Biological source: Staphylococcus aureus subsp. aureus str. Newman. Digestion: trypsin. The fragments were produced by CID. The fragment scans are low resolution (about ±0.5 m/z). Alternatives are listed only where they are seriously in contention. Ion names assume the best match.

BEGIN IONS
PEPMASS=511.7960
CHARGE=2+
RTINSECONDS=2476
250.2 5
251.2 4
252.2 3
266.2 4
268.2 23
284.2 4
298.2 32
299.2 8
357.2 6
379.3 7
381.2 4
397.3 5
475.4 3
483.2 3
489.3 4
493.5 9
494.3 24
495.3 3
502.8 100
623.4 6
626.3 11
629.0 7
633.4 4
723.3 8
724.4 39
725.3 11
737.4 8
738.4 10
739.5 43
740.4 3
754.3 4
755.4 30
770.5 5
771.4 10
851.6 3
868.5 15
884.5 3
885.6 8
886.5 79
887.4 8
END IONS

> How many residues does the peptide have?
Number of residues: 8.

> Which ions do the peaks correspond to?
268.2: y2 +LK[+8.0142]
739.5: y6
886.5: y7 +F
284.2: b2 +K[+8.0142]F
755.4: b6
868.5: b7 +L
250.2: y2-H2O
266.2: b2-H2O
737.4: b6-H2O
738.4: b6-NH3
851.6: b7-NH3
494.3: b4-H2O or y4-NH3
626.3: y5 or b5
502.8: prec-H2O^2+
740.4: y6 13C
887.4: y7 13C

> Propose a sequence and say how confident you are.
K[+8.0142]FIDNELK[+8.0142], 99%

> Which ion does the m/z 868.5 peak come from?
m/z 868.5 is assigned as b7, that is, the first 7 residues (KFIDNEL), charge 1+.